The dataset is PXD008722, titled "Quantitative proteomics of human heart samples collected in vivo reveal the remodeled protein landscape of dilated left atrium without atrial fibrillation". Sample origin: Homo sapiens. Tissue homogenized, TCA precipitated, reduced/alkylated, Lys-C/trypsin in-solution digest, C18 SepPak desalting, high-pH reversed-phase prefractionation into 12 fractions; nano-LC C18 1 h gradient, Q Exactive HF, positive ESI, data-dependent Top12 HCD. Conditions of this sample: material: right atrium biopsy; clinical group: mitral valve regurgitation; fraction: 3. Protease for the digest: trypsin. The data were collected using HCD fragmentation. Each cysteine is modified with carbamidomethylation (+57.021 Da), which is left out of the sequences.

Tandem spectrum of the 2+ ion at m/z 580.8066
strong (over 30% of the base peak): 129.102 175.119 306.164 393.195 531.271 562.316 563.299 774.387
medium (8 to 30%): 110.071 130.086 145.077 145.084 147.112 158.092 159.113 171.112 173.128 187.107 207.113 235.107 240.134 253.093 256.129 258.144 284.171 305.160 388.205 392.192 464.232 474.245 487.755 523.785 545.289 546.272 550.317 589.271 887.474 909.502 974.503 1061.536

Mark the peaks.
774.387 = y(6), 129.102 = y(1)-H2O, 531.271 = y(9)^2, 110.071 = imm. H, 256.129 = b(3)-H2O, 487.755 = y(8)^2, 974.503 = y(8), 147.112 = y(1), 258.144 = int SLG, 159.113 = a(2), 887.474 = y(7), 284.171 = y(2), 1061.536 = y(9), 130.086 = y(1)-NH3, 589.271 = y(4), 187.107 = b(2), 474.245 = y(3), 240.134 = int SLG-H2O

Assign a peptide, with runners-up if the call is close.
1) VSSLGKDW[Trp->Kynurenin]HK, 90%